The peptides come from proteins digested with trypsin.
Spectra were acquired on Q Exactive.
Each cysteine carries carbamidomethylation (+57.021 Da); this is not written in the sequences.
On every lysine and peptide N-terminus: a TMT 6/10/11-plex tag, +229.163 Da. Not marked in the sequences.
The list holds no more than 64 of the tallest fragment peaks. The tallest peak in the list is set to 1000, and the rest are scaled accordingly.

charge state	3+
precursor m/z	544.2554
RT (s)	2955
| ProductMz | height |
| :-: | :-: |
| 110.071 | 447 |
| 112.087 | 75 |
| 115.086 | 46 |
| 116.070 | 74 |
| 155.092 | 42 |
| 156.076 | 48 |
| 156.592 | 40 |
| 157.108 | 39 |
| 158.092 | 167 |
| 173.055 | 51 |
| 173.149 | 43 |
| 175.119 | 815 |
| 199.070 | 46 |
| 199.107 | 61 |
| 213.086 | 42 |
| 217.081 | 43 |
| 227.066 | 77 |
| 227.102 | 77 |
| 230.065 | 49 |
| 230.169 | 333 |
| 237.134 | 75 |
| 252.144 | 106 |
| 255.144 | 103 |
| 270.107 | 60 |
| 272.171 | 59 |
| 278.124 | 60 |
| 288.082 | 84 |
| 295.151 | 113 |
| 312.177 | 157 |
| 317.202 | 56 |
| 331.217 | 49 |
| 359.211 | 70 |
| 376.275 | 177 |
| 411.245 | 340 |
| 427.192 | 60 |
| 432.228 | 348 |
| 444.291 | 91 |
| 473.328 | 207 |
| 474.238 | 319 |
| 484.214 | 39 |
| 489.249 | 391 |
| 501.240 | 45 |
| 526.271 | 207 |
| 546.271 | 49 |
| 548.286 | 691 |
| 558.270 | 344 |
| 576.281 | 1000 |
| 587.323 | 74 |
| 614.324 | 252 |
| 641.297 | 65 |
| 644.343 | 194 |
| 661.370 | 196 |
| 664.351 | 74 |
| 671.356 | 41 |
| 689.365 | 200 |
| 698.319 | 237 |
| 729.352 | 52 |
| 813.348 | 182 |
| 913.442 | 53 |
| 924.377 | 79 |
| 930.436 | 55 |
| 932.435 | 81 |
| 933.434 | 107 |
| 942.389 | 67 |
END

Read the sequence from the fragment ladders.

The 3+ precursor at m/z 544.2554 corresponds to a neutral mass of 1629.744 Da.

y ions in order from the C-terminus, measured from water plus a proton (19.018):
y1 175.119: +156.101 = R
y2 312.177: +137.058 = H
y3 411.245: +99.068 = V
y4 526.271: +115.026 = D
y5 641.297: +115.026 = D
y6 698.319: +57.022 = G
y7 813.348: +115.029 = D
y8 942.389: +129.041 = E
What remains between the final y ion and the whole peptide (MH+)? 688.36 = a gap (residues unknown)

From a start of one proton (1.007), the b ions read from the N-terminal end:
b1 317.202: +316.195 = S with the terminal +229.16
b2 432.228: +115.026 = D
b3 489.249: +57.021 = G
b4 576.281: +87.032 = S
b5 689.365: +113.084 = L/I
b7 933.434: +244.069 = a gap that fits D + E, or M(+15.99) + P (order open)

Sequence matched: SDGSLEDGDDVHR (theoretical mass 1629.743 Da). The ladders do not distinguish L from I.

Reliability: almost certain, 99%
Fragment annotation: 175.119 [y1], 312.177 [y2], 156.592 [y2²⁺], 411.245 [y3], 526.271 [y4], 641.297 [y5], 698.319 [y6], 813.348 [y7], 942.389 [y8], 317.202 [b1], 432.228 [b2], 489.249 [b3], 576.281 [b4], 689.365 [b5], 933.434 [b7], 157.108 [y1-H2O], 158.092 [y1-NH3], 295.151 [y2-NH3], 924.377 [y8-H2O], 558.270 [b4-H2O], 671.356 [b5-H2O], 548.286 [a4], 661.370 [a5], 173.055 [DG internal], 237.134 [VH internal], 288.082 [DGD internal], 110.071 [H immonium], 112.087 [R-NH3 immonium], 230.169 [whole tag]